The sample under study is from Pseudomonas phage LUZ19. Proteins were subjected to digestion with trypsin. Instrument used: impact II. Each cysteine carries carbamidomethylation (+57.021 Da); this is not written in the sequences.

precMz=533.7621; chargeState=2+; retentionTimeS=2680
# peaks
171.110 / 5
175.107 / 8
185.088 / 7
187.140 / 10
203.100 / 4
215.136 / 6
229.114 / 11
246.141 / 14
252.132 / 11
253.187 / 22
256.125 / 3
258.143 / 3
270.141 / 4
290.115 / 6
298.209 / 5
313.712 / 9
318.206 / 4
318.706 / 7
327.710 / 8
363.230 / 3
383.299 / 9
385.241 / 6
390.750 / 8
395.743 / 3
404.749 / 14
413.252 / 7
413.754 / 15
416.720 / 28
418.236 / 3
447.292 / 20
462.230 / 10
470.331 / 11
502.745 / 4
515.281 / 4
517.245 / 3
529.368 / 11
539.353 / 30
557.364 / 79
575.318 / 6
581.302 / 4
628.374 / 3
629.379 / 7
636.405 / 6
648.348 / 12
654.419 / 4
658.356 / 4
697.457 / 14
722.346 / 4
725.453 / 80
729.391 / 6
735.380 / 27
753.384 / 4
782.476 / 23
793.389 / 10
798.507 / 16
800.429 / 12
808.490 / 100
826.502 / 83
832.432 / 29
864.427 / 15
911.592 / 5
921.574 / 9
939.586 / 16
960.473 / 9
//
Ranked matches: {"TTAAM[Oxidation]LWEK": 0.90}
Formula: C47H75N11O15S
Error: -6.4 ppm
Explained intensity: 11%
Organism: Pseudomonas phage
Measured neutral mass: 1065.510 Da
Marked peaks: 462.230 y(3); 575.318 y(4); 722.346 y(5); 793.389 y(6); 864.427 y(7); 203.100 b(2); 258.143 y(2)-H2O; 658.356 y(5)-CH4SO; 729.391 y(6)-CH4SO; 800.429 y(7)-CH4SO; 185.088 b(2)-H2O; 256.125 b(3)-H2O; 175.107 a(2); 246.141 a(3)